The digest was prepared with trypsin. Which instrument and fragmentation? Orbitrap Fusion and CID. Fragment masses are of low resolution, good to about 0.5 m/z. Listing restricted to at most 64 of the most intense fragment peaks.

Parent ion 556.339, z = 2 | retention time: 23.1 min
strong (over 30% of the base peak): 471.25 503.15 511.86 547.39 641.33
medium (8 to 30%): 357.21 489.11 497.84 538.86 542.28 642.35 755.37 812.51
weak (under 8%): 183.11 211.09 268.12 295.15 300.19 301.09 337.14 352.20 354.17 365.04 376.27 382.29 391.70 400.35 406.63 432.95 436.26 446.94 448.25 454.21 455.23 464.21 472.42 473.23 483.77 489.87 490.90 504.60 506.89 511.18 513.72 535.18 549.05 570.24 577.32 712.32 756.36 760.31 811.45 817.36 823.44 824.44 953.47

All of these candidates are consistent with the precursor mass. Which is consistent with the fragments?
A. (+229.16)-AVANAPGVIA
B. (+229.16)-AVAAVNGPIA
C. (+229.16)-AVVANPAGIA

Answer: B
Matches (b and y ions) = 6 for A, 11 for B and 6 for C.

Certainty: 0.99
Explained peaks:
| m/z | ion |
|---|---|
| 300.19 | y3 |
| 357.21 | y4 |
| 641.33 | y7 |
| 542.28 | b4 |
| 755.37 | b6 |
| 812.51 | b7 |
| 454.21 | y5-NH3 |
| 471.25 | y5 or b3 |
| 547.39 | precursor-H2O²⁺ |
| 642.35 | y7+i |
| 756.36 | b6+i |